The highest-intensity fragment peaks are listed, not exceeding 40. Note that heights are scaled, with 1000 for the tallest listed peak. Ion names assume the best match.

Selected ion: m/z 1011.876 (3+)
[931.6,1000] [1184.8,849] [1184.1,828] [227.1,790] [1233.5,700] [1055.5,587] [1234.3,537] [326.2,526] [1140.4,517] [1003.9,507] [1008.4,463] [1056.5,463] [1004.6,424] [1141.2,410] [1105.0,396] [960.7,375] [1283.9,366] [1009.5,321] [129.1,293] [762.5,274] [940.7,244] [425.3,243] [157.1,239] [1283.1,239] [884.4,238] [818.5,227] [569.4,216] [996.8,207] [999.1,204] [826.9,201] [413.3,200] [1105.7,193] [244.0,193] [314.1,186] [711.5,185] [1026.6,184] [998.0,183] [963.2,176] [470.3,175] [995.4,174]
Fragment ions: 711.5 y7, 826.9 y16²⁺, 884.4 y17²⁺ +D, 940.7 y18²⁺ +I, 1055.5 y20²⁺ +TQ, 1105.0 y21²⁺ +V, 1140.4 y22²⁺ +A, 1184.1 y23²⁺ +S, 1233.5 y24²⁺ +V, 1283.1 y25²⁺ +V, 157.1 b1 +[Carbamyl]-I, 244.0 b2 +S, 470.3 b4 +PE, 569.4 b5 +V, 963.2 b28³⁺, 413.3 y4-NH3, 129.1 a1 or y1-H2O, 995.4 b19-H2O²⁺ or y19-H2O²⁺, 1004.6 y19²⁺ or b19²⁺, 1026.6 y10 or b10
Hits: {"[Carbamyl]-ISPEVVSAVTQIDEPSKLADTVGSHLAVK": "70%"}
Neutral mass: 3032.606 Da

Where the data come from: Species: Methylorubrum extorquens PA1. Sample conditions: strain: PA1; material: bacterial cells. Enzyme: trypsin. Instrument: Orbitrap Fusion (fragmentation by HCD). MS2 resolution: low (0.5 m/z tolerance).